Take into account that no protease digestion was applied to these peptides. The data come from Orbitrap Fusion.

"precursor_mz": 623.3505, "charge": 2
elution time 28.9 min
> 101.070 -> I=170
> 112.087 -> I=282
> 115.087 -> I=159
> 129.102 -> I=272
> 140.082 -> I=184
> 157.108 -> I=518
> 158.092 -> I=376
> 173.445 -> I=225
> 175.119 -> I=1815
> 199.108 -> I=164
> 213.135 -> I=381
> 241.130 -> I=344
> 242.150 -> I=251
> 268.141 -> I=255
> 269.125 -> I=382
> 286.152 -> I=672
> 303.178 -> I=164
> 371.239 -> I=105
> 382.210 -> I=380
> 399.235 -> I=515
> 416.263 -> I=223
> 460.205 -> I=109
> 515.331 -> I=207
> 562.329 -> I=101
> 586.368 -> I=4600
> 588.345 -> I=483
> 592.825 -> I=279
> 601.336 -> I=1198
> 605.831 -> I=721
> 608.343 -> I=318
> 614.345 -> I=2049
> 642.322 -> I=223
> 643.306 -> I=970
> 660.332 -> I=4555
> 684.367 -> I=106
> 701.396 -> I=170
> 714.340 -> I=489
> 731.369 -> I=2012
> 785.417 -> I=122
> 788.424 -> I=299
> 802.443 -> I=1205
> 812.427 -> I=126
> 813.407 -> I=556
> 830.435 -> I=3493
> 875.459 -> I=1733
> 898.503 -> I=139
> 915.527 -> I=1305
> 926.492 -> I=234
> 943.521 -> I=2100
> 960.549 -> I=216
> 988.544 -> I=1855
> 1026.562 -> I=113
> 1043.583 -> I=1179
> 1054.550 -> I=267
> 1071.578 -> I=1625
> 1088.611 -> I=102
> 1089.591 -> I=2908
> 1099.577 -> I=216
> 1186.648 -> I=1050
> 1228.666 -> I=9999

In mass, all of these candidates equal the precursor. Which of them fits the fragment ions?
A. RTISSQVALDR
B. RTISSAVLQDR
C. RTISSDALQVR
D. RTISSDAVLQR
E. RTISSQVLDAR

The answer is RTISSDAVLQR, option D. Count of matched b and y ions: 8 for A, 8 for B, 12 for C, 16 for D and 8 for E.

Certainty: almost certain
Explained peaks: 586.368 y5+, 660.332 b6+, 830.435 b8+, 1089.591 y10+, 943.521 b9+, 614.345 precursor-H2O++, 731.369 b7+, 988.544 y9+, 175.119 y1+, 875.459 y8+, 1071.578 b10+, 915.527 a9+, 802.443 a8+, 1043.583 a10+, 643.306 b6-NH3+, 286.152 y2-NH3+, 813.407 b8-NH3+, 157.108 y1-H2O+, 399.235 y3-NH3+, 714.340 b7-NH3+, 158.092 y1-NH3+, 241.130 b2-NH3+, 788.424 y7+, 112.087 imm. R-NH3, 1054.550 b10-NH3+, 242.150 internal-LQ, 926.492 b9-NH3+, 642.322 b6-H2O+, 416.263 y3+, 515.331 y4+, 701.396 y6+, 101.070 imm. Q, 303.178 y2+, 812.427 b8-H2O+, 684.367 y6-NH3+, 371.239 b3+